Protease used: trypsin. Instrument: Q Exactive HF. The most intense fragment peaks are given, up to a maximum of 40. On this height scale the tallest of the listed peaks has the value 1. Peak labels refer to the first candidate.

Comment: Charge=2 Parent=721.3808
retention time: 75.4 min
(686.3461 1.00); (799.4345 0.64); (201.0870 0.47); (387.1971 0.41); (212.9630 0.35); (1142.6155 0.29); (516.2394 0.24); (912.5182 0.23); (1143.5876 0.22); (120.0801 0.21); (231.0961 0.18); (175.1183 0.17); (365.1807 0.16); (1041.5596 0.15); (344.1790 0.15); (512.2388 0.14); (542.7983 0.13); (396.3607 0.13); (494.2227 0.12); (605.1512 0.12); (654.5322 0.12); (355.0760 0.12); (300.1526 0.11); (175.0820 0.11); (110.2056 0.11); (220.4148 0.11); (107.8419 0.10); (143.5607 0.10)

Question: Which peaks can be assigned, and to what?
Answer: 175.1183 = y1 +R, 387.1971 = y3 +PD, 516.2394 = y4 +E, 686.3461 = y6 +GI, 799.4345 = y7 +L, 912.5182 = y8 +I, 1041.5596 = y9 +E, 1142.6155 = y10 +T, 201.0870 = b2 +EA, 300.1526 = b3 +V, 512.2388 = b5-H2O, 231.0961 = internal TE, 344.1790 = internal TEI

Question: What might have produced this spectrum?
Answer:
#1 EAVTEILGIEPDR, 99%

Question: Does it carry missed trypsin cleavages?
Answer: No.